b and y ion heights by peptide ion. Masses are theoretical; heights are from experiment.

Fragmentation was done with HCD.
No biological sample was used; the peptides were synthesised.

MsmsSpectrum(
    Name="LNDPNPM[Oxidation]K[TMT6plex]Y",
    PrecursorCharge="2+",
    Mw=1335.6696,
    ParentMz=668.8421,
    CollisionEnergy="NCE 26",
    productMz=np.array([182.081,228.134,343.161,392.217,440.214,449.239,497.765,539.339,554.257,555.279,578.305,612.300,686.374,783.427,798.345,897.470,994.523,1109.550]),
    I=np.array([0.020,0.080,0.220,0.320,0.030,0.040,0.670,0.100,0.170,0.300,0.100,0.030,0.050,1.000,0.020,0.110,0.320,0.070]),
    annotation=["y1+","b2+","b3+","y4++","b4+","y5++","y6++","y2+","b5+","y7++","b8++","y8++","y3+","y4+","b7+","y5+","y6+","y7+"]
)

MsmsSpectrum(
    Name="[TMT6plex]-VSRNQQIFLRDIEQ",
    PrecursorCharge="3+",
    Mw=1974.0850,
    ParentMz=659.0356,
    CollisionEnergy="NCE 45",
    productMz=np.array([147.076,276.119,286.690,329.239,343.711,407.740,416.271,471.770,528.312,572.372,601.846,658.388,660.331,686.415,773.415,814.473,823.934,920.484,942.532,1033.568,1055.616,1161.626,1202.684,1403.728]),
    I=np.array([0.702,0.043,0.362,0.691,0.223,0.266,0.489,1.000,0.798,0.096,0.713,0.287,0.128,0.160,0.223,0.085,0.053,0.298,0.085,0.192,0.043,0.106,0.053,0.053]),
    annotation=["y1+","y2+","b3++","b1+","b4++","b5++","b2+","b6++","b7++","b3+","b8++","b9++","y5+","b4+","y6+","b5+","y13++","y7+","b6+","y8+","b7+","y9+","b8+","y11+"]
)

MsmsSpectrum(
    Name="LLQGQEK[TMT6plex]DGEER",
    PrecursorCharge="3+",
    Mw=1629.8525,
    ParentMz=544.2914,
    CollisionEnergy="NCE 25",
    productMz=np.array([175.119,227.175,304.162,355.234,412.255,433.204,481.759,490.226,546.280,571.324,605.253,610.309,638.820,702.849,759.391]),
    I=np.array([0.050,0.210,0.060,0.060,0.030,0.010,0.090,0.050,0.110,0.020,0.060,0.070,0.790,1.000,0.120]),
    annotation=["y1+","b2+","y2+","b3+","b4+","y3+","y6++","y4+","y7++","b8++","y5+","y8++","y9++","y10++","y11++"]
)

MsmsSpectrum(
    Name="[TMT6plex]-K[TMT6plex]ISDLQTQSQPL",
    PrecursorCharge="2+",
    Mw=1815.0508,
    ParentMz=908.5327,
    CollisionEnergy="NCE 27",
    productMz=np.array([132.102,229.155,357.213,572.361,587.428,622.884,686.914,700.512,730.430,794.459,842.985,902.571,1015.655,1143.714,1244.761,1372.820,1459.852,1587.911]),
    I=np.array([0.020,0.480,0.020,0.040,0.020,0.050,0.210,0.020,0.240,1.000,0.020,0.060,0.020,0.040,0.020,0.020,0.020,0.040]),
    annotation=["y1+","y2+","y3+","b6++","b1+","b7++","b8++","b2+","b9++","b10++","b11++","b4+","b5+","b6+","b7+","b8+","b9+","b10+"]
)

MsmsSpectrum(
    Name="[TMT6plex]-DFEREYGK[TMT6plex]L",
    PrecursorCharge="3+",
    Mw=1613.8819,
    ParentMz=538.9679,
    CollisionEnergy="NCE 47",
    productMz=np.array([132.102,345.197,389.208,453.730,489.360,492.266,497.798,535.261,546.381,563.772,621.308,635.853,709.445,838.487,906.452,1126.537]),
    I=np.array([0.060,1.000,0.240,0.050,0.170,0.570,0.090,0.030,0.690,0.040,0.440,0.160,0.280,0.150,0.030,0.070]),
    annotation=["y1+","b1+","b4++","b5++","y2+","b2+","y6++","b6++","y3+","b7++","b3+","y8++","y4+","y5+","b5+","b7+"]
)

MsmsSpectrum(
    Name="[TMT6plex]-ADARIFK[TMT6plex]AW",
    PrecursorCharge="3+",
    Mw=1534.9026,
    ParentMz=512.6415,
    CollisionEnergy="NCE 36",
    productMz=np.array([205.097,276.134,301.207,322.190,416.234,487.271,525.327,560.845,618.359,633.392,780.461,893.545,903.525]),
    I=np.array([0.040,0.030,0.040,0.060,0.680,0.040,0.010,1.000,0.020,0.090,0.100,0.060,0.020]),
    annotation=["y1+","y2+","b1+","b4++","b2+","b3+","y6++","y7++","y8++","y3+","y4+","y5+","b6+"]
)

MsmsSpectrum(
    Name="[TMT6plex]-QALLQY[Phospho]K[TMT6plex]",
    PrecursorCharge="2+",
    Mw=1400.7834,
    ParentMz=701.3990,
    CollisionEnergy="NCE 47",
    productMz=np.array([358.229,376.276,429.266,542.350,619.305,655.434,783.493,860.448,973.532,1044.569]),
    I=np.array([1.000,0.300,0.980,0.570,0.140,0.190,0.110,0.060,0.010,0.020]),
    annotation=["b1+","y1+","b2+","b3+","y2+","b4+","b5+","y4+","y5+","y6+"]
)